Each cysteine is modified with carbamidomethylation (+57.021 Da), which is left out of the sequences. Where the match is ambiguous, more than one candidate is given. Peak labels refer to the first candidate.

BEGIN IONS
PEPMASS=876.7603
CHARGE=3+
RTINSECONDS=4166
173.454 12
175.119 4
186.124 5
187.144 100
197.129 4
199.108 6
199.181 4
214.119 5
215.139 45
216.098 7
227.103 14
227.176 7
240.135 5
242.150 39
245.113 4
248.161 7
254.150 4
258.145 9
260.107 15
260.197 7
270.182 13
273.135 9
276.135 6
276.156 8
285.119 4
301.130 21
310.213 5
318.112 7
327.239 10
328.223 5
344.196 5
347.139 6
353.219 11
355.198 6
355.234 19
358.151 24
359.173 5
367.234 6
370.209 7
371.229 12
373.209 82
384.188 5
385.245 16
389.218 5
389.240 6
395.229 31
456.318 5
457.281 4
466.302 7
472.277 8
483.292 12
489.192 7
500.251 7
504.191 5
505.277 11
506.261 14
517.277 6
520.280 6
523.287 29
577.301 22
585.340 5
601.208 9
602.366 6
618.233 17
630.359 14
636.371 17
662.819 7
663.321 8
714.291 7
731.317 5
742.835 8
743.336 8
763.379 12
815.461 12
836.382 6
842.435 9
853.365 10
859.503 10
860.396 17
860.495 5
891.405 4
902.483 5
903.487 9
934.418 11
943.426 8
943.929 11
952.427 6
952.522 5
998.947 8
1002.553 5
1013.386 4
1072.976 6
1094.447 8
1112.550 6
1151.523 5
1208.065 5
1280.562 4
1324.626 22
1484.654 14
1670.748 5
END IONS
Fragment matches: 276.156 is y2 +EK, 373.209 is y3 +P, 472.277 is y4 +V, 815.461 is y8, 952.522 is y9 +H, 1112.550 is y10 +C, 1324.626 is y12 +PD, 662.819 is y12²⁺, 1484.654 is y13 +C, 742.835 is y13²⁺, 1670.748 is y15 +SV, 943.426 is y17²⁺ +SQ, 1072.976 is y19²⁺ +MQ, 215.139 is b2 +TI, 328.223 is b3 +L, 385.245 is b4 +G, 258.145 is y2-H2O, 355.198 is y3-H2O, 891.405 is y16-NH3²⁺, 934.418 is y17-H2O²⁺, 998.947 is y18-NH3²⁺, 197.129 is b2-H2O, 310.213 is b3-H2O, 367.234 is b4-H2O, 466.302 is b5-H2O, 187.144 is a2, 216.098 is internal GTG, 270.182 is internal LGV, 347.139 is internal MQS, 359.173 is internal VMQ, 663.321 is y12²⁺ 13C, 743.336 is y13²⁺ 13C, 943.929 is y17²⁺ 13C
Putative IDs:
1. TILGVMQSQSVCPDCHGTGKVPEK [99%]
Modified residues: only the fixed ones | Elemental formula: C109H182N32O37S3 | Precursor error: +3.2 ppm | Bonds covered: 14 of 23 | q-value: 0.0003 | Protein match: Chaperone protein DnaJ (dnaJ, Q8RH03) | Species: Fusobacterium nucleatum | Order taken from the database: T1-I2, M6-Q7, S8-Q9, S10-V11, P13-D14, G17-K20, E23-K24

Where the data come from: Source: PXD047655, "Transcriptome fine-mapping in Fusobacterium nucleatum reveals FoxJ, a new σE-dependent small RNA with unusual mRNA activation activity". The sample was obtained from Fusobacterium nucleatum subsp. nucleatum ATCC 23726. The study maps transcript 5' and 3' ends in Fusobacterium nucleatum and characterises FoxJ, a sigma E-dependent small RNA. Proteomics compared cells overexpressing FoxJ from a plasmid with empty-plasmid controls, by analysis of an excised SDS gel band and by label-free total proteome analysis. Sample conditions: strain: ATCC 23726; material: cells; genome: NZ_CP028109.1. Digestion: trypsin. Note that the data were acquired on Orbitrap Fusion with HCD fragmentation.